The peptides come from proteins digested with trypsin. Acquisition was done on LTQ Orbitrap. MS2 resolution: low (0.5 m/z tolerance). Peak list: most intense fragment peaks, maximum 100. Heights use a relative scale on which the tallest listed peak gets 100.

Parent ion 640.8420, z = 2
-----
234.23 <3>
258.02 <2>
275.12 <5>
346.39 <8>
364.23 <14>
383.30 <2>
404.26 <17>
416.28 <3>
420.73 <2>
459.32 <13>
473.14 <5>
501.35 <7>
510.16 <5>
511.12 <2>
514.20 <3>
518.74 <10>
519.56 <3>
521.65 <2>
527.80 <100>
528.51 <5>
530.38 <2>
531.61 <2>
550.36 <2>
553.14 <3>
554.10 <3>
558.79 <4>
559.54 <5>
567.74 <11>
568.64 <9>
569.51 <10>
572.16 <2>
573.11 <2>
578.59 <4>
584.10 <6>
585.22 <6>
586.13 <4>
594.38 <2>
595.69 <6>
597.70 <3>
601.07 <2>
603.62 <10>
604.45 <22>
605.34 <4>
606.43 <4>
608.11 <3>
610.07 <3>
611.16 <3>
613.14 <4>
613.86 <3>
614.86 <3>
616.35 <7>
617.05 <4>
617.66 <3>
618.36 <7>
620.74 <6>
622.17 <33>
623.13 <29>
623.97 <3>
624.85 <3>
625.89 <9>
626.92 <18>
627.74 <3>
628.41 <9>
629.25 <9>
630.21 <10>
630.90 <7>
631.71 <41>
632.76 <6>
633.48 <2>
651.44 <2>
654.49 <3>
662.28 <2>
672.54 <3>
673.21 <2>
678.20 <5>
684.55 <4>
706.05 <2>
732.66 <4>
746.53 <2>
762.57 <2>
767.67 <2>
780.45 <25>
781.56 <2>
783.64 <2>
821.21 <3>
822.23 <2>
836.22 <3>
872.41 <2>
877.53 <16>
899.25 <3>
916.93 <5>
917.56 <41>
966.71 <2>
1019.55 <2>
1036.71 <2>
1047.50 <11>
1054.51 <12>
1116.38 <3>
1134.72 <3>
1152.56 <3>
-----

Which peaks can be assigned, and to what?
y2 (234.23); y4 (404.26); y7 (780.45); y8 (917.56); y8(2+) (459.32); y9 (1054.51); y9(2+) (527.80); b3 (364.23); b7 (877.53); b9 (1047.50); b10 (1134.72); b10(2+) (567.74); y6-17 (616.35); y9-18(2+) (518.74); parent-18(2+) (631.71); y7 M+1 (781.56)

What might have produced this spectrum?
IIHHFNDGLSK 99%

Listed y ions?
y2, y4, y7, y8 and y9.